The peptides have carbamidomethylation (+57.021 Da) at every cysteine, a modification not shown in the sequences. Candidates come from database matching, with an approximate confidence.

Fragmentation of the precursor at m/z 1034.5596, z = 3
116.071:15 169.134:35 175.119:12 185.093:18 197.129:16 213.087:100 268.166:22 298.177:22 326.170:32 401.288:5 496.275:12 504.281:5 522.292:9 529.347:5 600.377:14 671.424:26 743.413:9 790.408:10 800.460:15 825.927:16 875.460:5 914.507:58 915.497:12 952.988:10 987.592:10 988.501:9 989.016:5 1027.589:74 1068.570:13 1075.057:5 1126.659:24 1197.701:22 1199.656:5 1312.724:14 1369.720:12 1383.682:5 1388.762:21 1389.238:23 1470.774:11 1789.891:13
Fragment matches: int PV-CO (169.134); y1 (175.119); a2 (185.093); int PV (197.129); b2 (213.087); int GLP (268.166); a3 (298.177); b3 (326.170); y3 (401.288); int PVALD (496.275); b5-H2O (504.281); b5 (522.292); y4 (529.347); y5 (600.377); y6 (671.424); y7 (800.460); y8 (914.507); b18 2+ (952.988); b19 2+ (988.501); y9 (1027.589); b10-H2O (1068.570); y10 (1126.659); y11 (1197.701); b11 (1199.656); y12 (1312.724); y13 (1369.720); y26 2+ (1388.762); y14 (1470.774); y17 (1789.891)
ID: [+26.0157]-EGLPVALDKHILGFDTGDAVLNEAAQILR
Certainty: strong
Share of listed intensity explained: 85%
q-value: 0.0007
Protein: RNA transcription, translation and transport factor protein (RTRAF, Q9Y224)
Location: 177-205
Protein's organism: Homo sapiens
Residues the ladder does not order: E1-G2, P4-V5, A6-I11, G13-D15

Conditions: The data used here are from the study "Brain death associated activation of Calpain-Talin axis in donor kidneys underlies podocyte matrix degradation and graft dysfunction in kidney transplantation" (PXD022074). The analysed material came from Homo sapiens. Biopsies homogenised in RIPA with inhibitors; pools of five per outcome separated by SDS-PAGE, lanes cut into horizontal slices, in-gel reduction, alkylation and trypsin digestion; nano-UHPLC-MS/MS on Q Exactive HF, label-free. Experimental condition: run type: fraction series; material: kidney cortex biopsy, pooled; fraction: gel slice 19. Digestion: trypsin. Acquired on Q Exactive HF.